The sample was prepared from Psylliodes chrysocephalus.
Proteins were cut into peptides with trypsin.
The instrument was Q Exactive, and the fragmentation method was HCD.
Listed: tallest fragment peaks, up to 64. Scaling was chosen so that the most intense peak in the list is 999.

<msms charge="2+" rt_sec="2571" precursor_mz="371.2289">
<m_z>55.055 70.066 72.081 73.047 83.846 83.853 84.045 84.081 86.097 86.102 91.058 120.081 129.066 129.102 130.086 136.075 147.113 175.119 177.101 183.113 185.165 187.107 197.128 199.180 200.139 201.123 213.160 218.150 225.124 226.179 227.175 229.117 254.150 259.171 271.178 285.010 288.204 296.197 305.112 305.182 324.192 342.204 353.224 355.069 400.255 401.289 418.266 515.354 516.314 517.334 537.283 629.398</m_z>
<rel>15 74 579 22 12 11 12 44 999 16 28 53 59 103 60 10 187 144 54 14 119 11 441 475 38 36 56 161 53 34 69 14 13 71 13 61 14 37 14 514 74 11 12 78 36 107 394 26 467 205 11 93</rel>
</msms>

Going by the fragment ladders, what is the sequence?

Precursor m/z 371.2289 at 2+ works out to 740.443 Da neutral mass.

The y series goes from the C-terminus, and its starting value is water plus a proton (19.018):
y1 147.113: +128.095 = K
y2 218.150: +71.037 = A
y3 305.182: +87.032 = S
y4 418.266: +113.084 = L/I
y5 517.334: +99.068 = V
The gap from the last y ion to the whole peptide (MH+) is 224.12, which corresponds to a stretch that the mass alone does not identify

b series (read from the N-terminus; start 1.007, a proton):
b? 225.124: +224.117 = a stretch that the mass alone does not identify
b? 324.192: +99.068 = V

So far the sequence reads (224.117 Da)VLSAK, with masses in place of the unread parts. Read L as L or I.

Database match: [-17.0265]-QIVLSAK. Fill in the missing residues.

224.117: [-17.0265]-QI, 224.116 by calculation
Its calculated mass is 740.443 Da, and the precursor gives 740.443.

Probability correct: 0.99
What each peak is:
72.081 → imm(V)
84.045 → a1
84.081 → imm(K-NH3)
86.097 → imm(L/I)
129.102 → y1-H2O
130.086 → y1-NH3
147.113 → y1
185.165 → IV-CO internal
197.128 → a2
200.139 → y2-H2O
201.123 → y2-NH3
213.160 → IV internal
218.150 → y2
225.124 → b2
259.171 → y5++
296.197 → a3
305.182 → y3
324.192 → b3
400.255 → y4-H2O
418.266 → y4
517.334 → y5